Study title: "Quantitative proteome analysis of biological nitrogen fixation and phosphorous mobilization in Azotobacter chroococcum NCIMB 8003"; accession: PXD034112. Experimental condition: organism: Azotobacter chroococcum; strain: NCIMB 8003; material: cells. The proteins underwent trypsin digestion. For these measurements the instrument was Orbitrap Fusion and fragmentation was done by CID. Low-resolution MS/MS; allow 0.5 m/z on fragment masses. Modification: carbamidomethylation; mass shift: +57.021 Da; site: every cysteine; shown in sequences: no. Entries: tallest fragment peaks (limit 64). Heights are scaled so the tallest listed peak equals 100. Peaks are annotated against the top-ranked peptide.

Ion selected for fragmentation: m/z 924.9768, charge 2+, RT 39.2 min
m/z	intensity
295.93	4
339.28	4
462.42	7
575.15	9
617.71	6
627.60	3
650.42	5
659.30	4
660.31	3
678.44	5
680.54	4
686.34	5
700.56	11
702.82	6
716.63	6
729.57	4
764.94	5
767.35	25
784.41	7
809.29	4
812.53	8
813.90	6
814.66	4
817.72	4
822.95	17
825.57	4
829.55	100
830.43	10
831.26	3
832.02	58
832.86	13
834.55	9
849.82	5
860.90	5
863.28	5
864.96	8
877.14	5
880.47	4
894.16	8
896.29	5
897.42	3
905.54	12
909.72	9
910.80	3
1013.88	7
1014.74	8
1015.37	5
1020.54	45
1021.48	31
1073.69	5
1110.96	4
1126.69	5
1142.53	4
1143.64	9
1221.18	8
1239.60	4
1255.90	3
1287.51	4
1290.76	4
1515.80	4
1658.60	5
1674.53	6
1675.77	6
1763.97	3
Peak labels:
y8: 829.55
y15^2+: 832.02
b9: 1020.54
b9 isotope: 1021.48
y14^2+: 767.35
y15-H2O^2+: 822.95
b8: 905.54
y7: 700.56
y8 isotope: 830.43
b7: 834.55
b10^2+: 575.15
y11: 1143.64
y8-NH3: 812.53
y12^2+: 650.42
a6: 678.44
y11-NH3: 1126.69
y14-H2O: 1515.80
Sequences that fit: {"ADEAYRKADEALAAAQR": "99%"}
Chemical formula: C77H125N25O28; Share of listed intensity explained: 60%; Precursor neutral mass: 1847.939 Da